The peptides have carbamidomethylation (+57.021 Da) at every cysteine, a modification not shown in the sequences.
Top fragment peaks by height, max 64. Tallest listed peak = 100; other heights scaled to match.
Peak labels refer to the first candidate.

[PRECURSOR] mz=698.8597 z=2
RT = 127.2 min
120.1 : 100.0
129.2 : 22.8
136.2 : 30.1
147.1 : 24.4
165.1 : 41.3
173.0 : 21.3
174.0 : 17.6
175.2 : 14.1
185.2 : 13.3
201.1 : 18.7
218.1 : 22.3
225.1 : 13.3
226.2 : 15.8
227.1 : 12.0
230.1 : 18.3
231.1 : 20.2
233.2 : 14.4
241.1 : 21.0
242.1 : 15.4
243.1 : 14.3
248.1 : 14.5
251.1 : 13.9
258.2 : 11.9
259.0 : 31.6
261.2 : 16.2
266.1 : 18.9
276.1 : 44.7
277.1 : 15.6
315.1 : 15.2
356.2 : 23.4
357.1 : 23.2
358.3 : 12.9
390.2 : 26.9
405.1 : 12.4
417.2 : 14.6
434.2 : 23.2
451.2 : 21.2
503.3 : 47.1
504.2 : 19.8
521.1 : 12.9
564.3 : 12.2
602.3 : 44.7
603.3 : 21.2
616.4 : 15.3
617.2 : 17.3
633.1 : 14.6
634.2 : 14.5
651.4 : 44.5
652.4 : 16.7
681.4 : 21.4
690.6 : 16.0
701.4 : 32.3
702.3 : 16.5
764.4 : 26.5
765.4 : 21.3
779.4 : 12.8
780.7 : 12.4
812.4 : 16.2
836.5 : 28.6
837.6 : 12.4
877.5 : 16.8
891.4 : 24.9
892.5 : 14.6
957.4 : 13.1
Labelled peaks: {"147.1": "y1", "261.2": "y2", "451.2": "y3", "564.3": "y4", "651.4": "y5", "764.4": "y6", "877.5": "y7", "276.1": "b2", "405.1": "b3", "434.2": "y3-NH3", "258.2": "b2-H2O", "259.0": "b2-NH3", "248.1": "a2", "652.4": "y5 iso1"}
Top candidate: FQEDIISIW(+3.99)NK 0.90
PTMs: oxidation to kynurenine on W9
Elemental formula: C64H97N15O20
Calculated monoisotopic mass: 1395.7034 Da
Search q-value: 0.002
Protein: Eukaryotic translation initiation factor 4E type 2 (Eif4e2, Q8BMB3)
Neutral mass: 1395.705 Da
Residues whose order the peaks leave open: F1-Q2

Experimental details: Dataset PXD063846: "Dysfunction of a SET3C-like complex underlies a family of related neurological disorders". Organism(s): Mus musculus. The protease used was trypsin. These are HCD spectra. Fragment tolerance: 0.5 m/z.